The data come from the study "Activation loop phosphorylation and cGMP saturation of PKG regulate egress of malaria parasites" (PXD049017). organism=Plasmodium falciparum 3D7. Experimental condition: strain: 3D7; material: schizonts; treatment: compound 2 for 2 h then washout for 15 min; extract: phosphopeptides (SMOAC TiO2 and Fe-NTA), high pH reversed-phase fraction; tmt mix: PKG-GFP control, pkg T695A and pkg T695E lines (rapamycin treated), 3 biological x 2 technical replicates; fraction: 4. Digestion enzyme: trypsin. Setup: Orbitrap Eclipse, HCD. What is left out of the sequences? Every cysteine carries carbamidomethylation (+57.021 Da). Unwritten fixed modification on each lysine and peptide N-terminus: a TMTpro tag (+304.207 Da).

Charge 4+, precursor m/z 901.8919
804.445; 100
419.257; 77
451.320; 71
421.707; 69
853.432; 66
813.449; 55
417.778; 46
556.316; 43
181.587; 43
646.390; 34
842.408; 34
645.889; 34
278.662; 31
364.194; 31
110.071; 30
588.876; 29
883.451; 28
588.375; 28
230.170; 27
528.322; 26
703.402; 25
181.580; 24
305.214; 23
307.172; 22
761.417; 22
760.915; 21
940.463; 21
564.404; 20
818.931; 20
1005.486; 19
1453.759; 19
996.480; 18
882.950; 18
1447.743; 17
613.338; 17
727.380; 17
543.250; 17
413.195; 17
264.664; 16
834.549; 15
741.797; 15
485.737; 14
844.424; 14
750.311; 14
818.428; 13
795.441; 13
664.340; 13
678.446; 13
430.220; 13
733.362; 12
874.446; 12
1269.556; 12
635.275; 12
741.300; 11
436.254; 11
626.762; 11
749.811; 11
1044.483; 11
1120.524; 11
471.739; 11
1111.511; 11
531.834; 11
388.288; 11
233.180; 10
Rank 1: NHGNDQDS(ph)DNDEDEDDDDIIDRNIK - 99%
Formula: C128[13C]14H221N38[15N]4O65P
Calculated mass: 3603.5368 Da
Explained intensity: 63%
Bond coverage: 19 of 24
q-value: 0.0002
From protein: phosphatidate phosphatase (PF3D7_0303200, O77317)
Protein positions: 202-226
Assigned peaks: 110.07 H immonium; 278.66 b2^2; 305.21 cleaved tag; 307.17 b3^2; 364.19 b4^2; 413.20 b5-17^2; 417.78 y4^2; 419.26 b1; 421.71 b5^2; 451.32 y1; 485.74 b6^2; 528.32 a2; 531.83 y6^2; 543.25 b7^2; 556.32 b2; 564.40 y2; 588.38 y7^2; 588.88 y7^2+i; 613.34 b3; 635.28 b9-98^2; 645.89 y8^2; 646.39 y8^2+i; 678.45 y3; 703.40 y9^2; 727.38 b4; 749.81 b11-98^2; 750.31 b11-98^2+i; 760.92 y10^2; 761.42 y10^2+i; 818.43 y11^2; 818.93 y11^2+i; 834.55 y4; 842.41 b5; 882.95 y12^2; 883.45 y12^2+i; 940.46 y13^2; 996.48 y14-17^2